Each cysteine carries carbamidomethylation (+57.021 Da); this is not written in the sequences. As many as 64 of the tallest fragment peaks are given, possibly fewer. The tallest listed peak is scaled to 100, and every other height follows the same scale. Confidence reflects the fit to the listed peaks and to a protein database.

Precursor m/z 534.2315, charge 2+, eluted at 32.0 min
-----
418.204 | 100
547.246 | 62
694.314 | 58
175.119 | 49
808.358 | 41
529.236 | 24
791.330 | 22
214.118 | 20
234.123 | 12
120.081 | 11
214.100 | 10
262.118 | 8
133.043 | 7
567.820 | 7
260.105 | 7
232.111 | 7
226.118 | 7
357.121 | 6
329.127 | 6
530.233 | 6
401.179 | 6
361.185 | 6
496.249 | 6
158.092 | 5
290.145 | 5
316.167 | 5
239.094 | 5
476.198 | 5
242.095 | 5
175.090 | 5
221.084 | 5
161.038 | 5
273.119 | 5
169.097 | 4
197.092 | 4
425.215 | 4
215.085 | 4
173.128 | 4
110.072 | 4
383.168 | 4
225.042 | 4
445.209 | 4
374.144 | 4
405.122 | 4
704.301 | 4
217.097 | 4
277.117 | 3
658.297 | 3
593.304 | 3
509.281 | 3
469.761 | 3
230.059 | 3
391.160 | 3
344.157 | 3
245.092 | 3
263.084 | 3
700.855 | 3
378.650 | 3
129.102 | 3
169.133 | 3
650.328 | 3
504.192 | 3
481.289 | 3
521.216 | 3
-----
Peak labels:
y1 +R	175.119
y2 +D	290.145
y3 +A	361.185
y4 +G	418.204
y5 +E	547.246
y6 +F	694.314
y7 +N	808.358
b2 +CV	260.105
b4 +NF	521.216
y1-NH3	158.092
y2-NH3	273.119
y3-NH3	344.157
y4-NH3	401.179
y5-H2O	529.236
y7-NH3	791.330
y8-H2O++	445.209
b2-H2O	242.095
b3-NH3	357.121
b4-NH3	504.192
a1	133.043
a2	232.111
int VN	214.118
int NF-CO	234.123
int NF	262.118
int FE	277.117
int NFE	391.160
imm(F)	120.081
Sequences that fit:
1. CVNFEGADR, 99%
Modified residues: only the fixed ones; Molecular formula: C43H66N14O16S; Monoisotopic mass: 1066.4502 Da; Precursor error: -1.6 ppm; Cleavages seen: 7 of 8; Organism: Homo sapiens; Order not shown by the fragments: C1-V2

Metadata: Sample species: Homo sapiens. Note that fragmentation was by HCD.